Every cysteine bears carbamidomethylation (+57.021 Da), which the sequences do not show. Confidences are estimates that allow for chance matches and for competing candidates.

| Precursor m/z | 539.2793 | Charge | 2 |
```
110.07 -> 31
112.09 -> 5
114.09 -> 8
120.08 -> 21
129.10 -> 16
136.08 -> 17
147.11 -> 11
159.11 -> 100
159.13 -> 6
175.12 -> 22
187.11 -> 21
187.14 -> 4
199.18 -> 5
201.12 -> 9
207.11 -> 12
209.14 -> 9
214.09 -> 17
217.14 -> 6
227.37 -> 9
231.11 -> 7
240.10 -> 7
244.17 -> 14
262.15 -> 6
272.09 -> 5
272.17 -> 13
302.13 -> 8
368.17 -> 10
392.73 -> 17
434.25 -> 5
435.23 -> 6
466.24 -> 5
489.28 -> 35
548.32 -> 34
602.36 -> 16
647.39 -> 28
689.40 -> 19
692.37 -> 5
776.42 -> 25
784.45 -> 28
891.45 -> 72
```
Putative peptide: SVDSSLGGLSR
Probability: 99%
PTMs: none
Chemical formula: C43H76N14O18
Calculated monoisotopic mass: 1076.5462 Da
Precursor error: -2.0 ppm
Cleavages seen: 7 of 10
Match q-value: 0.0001
Protein: Integrin beta-1-binding protein 1 (ITGB1BP1, O14713)
Location: 25-35
Taxon: Homo sapiens
Fragment matches:
```
110.07 -> 31 <unknown>
112.09 -> 5 <imm. R-NH3>
114.09 -> 8 <unknown>
120.08 -> 21 <unknown>
129.10 -> 16 <unknown>
136.08 -> 17 <unknown>
147.11 -> 11 <unknown>
159.11 -> 100 <a2>
159.13 -> 6 <unknown>
175.12 -> 22 <y1>
187.11 -> 21 <b2>
187.14 -> 4 <unknown>
199.18 -> 5 <unknown>
201.12 -> 9 <internal-SL>
207.11 -> 12 <unknown>
209.14 -> 9 <unknown>
214.09 -> 17 <unknown>
217.14 -> 6 <unknown>
227.37 -> 9 <unknown>
231.11 -> 7 <unknown>
240.10 -> 7 <unknown>
244.17 -> 14 <unknown>
262.15 -> 6 <y2>
272.09 -> 5 <unknown>
272.17 -> 13 <unknown>
302.13 -> 8 <b3>
368.17 -> 10 <unknown>
392.73 -> 17 <unknown>
434.25 -> 5 <unknown>
435.23 -> 6 <unknown>
466.24 -> 5 <unknown>
489.28 -> 35 <y5>
548.32 -> 34 <unknown>
602.36 -> 16 <y6>
647.39 -> 28 <unknown>
689.40 -> 19 <y7>
692.37 -> 5 <unknown>
776.42 -> 25 <y8>
784.45 -> 28 <unknown>
891.45 -> 72 <y9>
```

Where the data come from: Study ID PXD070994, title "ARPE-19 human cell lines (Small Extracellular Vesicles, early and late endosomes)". The sample comes from Homo sapiens. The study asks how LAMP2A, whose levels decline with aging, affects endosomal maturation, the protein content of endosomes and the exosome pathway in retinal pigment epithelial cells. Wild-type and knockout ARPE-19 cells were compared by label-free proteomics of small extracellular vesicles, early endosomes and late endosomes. Sample details: strain: ARPE-19; material: late endosomes; genotype: wild type. Protease used: trypsin. Measured on Q Exactive HF.